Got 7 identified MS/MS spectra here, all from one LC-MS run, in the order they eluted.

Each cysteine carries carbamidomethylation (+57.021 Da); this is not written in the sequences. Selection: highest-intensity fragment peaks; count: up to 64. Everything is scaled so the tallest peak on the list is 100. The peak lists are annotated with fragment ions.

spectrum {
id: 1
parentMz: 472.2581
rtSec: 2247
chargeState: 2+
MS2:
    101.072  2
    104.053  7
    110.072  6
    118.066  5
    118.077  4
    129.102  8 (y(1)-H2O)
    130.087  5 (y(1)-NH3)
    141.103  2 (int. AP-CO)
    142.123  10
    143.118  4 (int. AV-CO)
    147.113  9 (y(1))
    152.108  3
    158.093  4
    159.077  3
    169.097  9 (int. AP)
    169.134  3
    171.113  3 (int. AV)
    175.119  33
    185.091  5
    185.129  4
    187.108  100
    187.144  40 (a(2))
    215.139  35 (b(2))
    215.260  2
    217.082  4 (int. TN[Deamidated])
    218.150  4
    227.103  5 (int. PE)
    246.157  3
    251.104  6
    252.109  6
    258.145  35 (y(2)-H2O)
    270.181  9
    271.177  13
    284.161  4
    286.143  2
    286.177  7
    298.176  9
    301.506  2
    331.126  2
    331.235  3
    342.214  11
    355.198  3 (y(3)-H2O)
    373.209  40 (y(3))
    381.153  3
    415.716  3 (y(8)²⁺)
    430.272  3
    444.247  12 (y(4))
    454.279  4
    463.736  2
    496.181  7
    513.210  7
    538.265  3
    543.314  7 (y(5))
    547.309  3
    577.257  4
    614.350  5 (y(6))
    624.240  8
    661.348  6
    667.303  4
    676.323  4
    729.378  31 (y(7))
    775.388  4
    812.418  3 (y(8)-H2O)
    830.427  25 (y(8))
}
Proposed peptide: ITN[Deamidated]AVAPEK (confident)

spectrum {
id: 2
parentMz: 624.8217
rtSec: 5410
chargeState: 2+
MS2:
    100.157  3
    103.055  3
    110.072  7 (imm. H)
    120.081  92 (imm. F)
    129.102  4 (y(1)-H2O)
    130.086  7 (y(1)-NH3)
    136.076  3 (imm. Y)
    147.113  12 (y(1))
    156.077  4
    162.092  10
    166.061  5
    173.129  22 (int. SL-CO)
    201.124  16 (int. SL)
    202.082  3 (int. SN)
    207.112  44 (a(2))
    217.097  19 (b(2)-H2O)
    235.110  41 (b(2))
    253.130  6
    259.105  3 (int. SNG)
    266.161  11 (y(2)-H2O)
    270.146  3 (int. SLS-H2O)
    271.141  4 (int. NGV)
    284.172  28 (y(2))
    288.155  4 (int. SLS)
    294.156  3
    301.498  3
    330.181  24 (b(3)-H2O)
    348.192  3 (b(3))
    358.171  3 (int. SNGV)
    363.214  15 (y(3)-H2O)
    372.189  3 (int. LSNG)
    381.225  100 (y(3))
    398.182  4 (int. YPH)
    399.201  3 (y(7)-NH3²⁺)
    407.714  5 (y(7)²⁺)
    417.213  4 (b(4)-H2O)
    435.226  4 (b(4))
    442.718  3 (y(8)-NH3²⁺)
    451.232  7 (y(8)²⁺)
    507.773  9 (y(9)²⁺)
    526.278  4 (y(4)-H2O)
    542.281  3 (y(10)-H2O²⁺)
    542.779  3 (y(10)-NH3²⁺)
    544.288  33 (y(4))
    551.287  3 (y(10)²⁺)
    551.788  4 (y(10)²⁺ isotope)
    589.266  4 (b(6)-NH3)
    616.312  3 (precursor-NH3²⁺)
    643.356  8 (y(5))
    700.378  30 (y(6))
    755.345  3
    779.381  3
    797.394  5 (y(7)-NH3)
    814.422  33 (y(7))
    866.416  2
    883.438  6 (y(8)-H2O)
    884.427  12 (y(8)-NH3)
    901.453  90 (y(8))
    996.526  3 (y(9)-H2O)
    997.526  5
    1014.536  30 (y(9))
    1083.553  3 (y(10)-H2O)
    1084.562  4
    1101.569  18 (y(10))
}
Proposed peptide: FSLSNGVYPHK (confident)

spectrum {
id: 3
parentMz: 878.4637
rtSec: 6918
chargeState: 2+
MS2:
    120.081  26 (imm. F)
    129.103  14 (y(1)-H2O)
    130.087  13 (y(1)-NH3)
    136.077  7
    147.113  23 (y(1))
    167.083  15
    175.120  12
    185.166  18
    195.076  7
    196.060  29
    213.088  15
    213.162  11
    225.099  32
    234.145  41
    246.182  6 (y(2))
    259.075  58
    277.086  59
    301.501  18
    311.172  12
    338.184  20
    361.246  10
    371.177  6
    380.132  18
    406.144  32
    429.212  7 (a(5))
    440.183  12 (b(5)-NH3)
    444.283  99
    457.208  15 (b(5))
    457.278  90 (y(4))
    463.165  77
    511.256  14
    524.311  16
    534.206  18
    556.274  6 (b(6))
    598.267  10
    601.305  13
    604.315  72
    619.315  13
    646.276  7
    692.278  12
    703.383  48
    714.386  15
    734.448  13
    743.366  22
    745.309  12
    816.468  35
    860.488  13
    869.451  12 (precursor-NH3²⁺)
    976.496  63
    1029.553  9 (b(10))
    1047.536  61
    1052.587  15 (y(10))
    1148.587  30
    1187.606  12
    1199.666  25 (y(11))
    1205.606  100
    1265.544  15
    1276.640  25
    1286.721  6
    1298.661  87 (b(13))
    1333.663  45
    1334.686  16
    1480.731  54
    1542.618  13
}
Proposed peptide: GGDNLVFGIRPGDPNVK picked at isotope +1 (fairly confident)

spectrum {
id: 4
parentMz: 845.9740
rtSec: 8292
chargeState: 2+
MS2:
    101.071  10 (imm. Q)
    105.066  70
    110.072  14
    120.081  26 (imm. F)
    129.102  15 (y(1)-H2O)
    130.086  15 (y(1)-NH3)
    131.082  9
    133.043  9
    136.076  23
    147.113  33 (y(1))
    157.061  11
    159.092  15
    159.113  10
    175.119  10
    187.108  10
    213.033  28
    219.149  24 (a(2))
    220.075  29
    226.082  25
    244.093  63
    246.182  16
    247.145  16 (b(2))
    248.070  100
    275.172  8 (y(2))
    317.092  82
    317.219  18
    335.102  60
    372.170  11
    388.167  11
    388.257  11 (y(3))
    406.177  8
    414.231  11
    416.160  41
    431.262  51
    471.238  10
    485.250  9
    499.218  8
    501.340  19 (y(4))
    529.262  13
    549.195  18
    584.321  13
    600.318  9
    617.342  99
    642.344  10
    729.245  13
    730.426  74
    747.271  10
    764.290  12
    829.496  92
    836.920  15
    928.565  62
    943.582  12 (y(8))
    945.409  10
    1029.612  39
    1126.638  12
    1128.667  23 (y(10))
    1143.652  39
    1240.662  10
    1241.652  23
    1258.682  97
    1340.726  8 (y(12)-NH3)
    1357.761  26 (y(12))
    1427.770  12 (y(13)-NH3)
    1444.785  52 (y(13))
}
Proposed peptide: VFSTQGQSELILLQK (confident)

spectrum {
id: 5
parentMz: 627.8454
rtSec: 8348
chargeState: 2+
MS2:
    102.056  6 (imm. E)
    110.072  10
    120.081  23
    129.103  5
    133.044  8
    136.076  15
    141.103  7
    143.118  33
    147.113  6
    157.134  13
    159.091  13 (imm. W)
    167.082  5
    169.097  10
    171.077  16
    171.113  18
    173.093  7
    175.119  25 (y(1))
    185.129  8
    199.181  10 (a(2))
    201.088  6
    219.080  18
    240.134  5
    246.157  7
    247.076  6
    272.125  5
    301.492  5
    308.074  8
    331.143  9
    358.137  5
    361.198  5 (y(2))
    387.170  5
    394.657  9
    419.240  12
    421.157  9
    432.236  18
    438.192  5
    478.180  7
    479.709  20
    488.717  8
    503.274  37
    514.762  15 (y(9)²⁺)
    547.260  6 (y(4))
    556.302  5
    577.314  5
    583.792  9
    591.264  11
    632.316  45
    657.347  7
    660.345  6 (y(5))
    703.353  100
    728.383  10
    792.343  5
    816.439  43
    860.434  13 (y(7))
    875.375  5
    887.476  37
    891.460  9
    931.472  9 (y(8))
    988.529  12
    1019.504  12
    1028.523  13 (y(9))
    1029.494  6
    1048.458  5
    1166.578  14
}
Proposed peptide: LLPAAELGEWR (fairly confident)

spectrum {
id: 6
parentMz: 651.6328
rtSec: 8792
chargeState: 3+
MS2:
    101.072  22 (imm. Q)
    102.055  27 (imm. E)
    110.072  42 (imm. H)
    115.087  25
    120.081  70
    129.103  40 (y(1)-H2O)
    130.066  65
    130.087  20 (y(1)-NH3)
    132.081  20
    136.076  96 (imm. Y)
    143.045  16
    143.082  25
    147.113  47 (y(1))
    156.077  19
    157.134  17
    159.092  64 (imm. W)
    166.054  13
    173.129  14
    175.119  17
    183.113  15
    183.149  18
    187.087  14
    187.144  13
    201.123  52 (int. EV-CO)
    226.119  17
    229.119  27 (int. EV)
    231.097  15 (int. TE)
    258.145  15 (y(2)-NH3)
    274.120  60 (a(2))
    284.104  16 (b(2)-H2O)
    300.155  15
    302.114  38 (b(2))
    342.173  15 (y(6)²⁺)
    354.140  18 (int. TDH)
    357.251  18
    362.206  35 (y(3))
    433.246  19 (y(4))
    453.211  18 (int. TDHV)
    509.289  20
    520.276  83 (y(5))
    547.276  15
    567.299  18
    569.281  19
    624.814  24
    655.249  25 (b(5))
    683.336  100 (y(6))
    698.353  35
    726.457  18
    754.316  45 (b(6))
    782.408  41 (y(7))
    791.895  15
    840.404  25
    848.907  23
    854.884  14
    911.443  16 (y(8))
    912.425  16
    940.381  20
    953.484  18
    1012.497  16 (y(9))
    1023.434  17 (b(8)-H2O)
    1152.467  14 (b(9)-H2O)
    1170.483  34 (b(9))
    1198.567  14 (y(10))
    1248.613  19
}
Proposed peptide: DWTDHVWTEVYSASQK picked at isotope +1 (confident)

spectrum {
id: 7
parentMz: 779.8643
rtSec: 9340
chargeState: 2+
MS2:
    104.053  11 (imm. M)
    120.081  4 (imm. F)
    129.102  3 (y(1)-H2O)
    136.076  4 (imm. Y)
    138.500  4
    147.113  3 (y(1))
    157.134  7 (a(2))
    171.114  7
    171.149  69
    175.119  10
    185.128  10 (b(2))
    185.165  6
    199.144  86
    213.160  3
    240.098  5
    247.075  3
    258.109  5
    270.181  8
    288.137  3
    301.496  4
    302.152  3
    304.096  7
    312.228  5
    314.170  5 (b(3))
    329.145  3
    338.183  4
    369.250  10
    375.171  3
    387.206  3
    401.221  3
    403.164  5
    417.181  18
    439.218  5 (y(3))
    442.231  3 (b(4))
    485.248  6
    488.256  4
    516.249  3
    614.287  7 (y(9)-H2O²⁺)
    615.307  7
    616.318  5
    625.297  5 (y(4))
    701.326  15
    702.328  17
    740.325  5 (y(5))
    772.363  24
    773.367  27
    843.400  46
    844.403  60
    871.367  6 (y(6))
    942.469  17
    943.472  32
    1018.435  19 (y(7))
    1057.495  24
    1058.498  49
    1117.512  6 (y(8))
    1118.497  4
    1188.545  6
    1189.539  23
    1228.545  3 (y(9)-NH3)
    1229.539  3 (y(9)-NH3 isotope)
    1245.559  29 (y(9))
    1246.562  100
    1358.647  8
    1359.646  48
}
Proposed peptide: LAEQVFMDWYEK (fairly confident)

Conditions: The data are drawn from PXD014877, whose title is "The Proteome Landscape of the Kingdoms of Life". Sample conditions: organism: Gallus gallus; fraction: high-pH fraction 7. The digesting enzyme was trypsin. Spectra from Q Exactive, fragmentation method HCD.